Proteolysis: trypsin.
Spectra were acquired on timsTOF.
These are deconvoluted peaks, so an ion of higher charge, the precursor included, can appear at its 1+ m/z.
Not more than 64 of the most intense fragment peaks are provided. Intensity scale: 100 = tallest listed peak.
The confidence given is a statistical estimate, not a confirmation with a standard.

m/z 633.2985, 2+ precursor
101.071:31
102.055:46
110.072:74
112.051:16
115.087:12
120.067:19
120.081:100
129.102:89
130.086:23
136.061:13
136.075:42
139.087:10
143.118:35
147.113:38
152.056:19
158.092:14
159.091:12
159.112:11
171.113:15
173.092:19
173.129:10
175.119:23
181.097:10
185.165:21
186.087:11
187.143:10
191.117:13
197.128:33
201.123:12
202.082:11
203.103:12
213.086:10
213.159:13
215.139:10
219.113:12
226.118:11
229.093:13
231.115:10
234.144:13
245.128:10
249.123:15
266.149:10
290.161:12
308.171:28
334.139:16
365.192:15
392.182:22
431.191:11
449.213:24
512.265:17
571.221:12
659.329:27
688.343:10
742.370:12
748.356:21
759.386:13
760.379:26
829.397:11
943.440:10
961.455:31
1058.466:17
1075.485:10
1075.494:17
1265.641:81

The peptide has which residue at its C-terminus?
T = threonine.

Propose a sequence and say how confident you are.
AVHGFFTSNNAT, probability 0.99

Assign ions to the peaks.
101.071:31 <n/a>
102.055:46 <y1-H2O+>
110.072:74 <imm(H)>
112.051:16 <n/a>
115.087:12 <n/a>
120.067:19 <y1+>
120.081:100 <imm(F)>
129.102:89 <n/a>
130.086:23 <n/a>
136.061:13 <n/a>
136.075:42 <n/a>
139.087:10 <n/a>
143.118:35 <a2+>
147.113:38 <n/a>
152.056:19 <n/a>
158.092:14 <n/a>
159.091:12 <n/a>
159.112:11 <n/a>
171.113:15 <b2+>
173.092:19 <y2-H2O+>
173.129:10 <n/a>
175.119:23 <n/a>
181.097:10 <n/a>
185.165:21 <n/a>
186.087:11 <n/a>
187.143:10 <n/a>
191.117:13 <n/a>
197.128:33 <n/a>
201.123:12 <n/a>
202.082:11 <n/a>
203.103:12 <n/a>
213.086:10 <n/a>
213.159:13 <n/a>
215.139:10 <n/a>
219.113:12 <n/a>
226.118:11 <n/a>
229.093:13 <n/a>
231.115:10 <n/a>
234.144:13 <n/a>
245.128:10 <n/a>
249.123:15 <n/a>
266.149:10 <n/a>
290.161:12 <b3-H2O+>
308.171:28 <b3+>
334.139:16 <n/a>
365.192:15 <b4+>
392.182:22 <n/a>
431.191:11 <n/a>
449.213:24 <n/a>
512.265:17 <b5+>
571.221:12 <n/a>
659.329:27 <b6+>
688.343:10 <n/a>
742.370:12 <b7-H2O+>
748.356:21 <n/a>
759.386:13 <n/a>
760.379:26 <b7+>
829.397:11 <b8-H2O+>
943.440:10 <b9-H2O+>
961.455:31 <b9+>
1058.466:17 <b10-NH3+>
1075.485:10 <n/a>
1075.494:17 <b10+>
1265.641:81 <n/a>

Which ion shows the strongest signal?
m/z 120.081 = imm(F); the immonium ion of phenylalanine.

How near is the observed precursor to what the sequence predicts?
The theoretical m/z is 633.2991, which gives an error of -0.9 ppm.

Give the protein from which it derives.
26S proteasome non-ATPase regulatory subunit 3 (Psmd3, P14685), residues 112 to 123.